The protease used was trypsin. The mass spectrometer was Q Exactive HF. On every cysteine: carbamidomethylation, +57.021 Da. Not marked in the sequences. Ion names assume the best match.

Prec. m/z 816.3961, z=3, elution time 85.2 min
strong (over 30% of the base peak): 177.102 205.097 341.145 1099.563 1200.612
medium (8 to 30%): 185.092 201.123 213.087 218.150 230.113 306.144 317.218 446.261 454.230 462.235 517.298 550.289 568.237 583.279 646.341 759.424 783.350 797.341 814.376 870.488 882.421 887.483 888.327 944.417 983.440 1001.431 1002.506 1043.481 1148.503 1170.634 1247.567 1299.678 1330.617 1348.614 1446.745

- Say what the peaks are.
  218.150: y2, 317.218: y3, 446.261: y4, 517.298: y5, 646.341: y6, 759.424: y7, 887.483: y8, 1002.506: y9, 1099.563: y10, 550.289: y10(2+), 1200.612: y11, 1299.678: y12, 1446.745: y13, 205.097: b2, 306.144: b3, 1001.431: b9, 1148.503: b10, 1247.567: b11, 1348.614: b12, 201.123: y2-NH3, 1330.617: b12-H2O, 177.102: a2, 185.092: internal-PD-CO, 213.087: internal-PD, 230.113: internal-TQ, 341.145: internal-PDQ, 454.230: internal-PDQL

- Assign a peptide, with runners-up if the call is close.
  GFTQDDSHLFVTPDQLEAEVAK, near certain

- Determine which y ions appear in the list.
  y2, y3, y4, y5, y6, y7, y8, y9, y10, y11, y12 and y13.

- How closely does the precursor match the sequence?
  Theoretical m/z 816.3957; mass error +0.5 ppm.

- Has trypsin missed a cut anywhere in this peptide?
  Zero missed sites.